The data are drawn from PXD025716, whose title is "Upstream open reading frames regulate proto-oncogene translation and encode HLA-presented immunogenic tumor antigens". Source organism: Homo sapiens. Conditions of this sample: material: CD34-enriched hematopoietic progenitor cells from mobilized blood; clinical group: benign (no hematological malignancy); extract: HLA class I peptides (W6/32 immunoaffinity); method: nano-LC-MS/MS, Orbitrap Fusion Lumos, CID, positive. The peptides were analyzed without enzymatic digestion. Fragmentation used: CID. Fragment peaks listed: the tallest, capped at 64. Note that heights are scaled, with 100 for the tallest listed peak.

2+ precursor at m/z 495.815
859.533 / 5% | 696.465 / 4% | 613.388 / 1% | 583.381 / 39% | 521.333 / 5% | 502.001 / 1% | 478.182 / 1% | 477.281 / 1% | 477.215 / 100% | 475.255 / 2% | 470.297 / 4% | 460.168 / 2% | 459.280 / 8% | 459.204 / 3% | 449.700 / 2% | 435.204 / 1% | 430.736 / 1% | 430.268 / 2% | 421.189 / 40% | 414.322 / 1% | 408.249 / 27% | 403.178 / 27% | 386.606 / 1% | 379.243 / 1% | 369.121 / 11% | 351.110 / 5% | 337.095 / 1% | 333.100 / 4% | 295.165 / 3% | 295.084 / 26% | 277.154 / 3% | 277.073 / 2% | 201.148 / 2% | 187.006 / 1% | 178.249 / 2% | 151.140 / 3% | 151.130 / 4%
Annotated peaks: {"295.165": "y2+ +YL", "408.249": "y3+ +L", "521.333": "y4+ +L", "470.297": "b4+", "583.381": "b5+ +L", "696.465": "b6+ +L", "859.533": "b7+ +Y", "430.268": "b7++", "277.154": "y2-H2O+"}
Candidates, best first:
1. LDKLLLYL (confidence 30%)
2. SLVGLLLYL (confidence 20%)
3. AVSLVLLYL (confidence 20%)
More than one peptide fits the precursor and some of the fragments.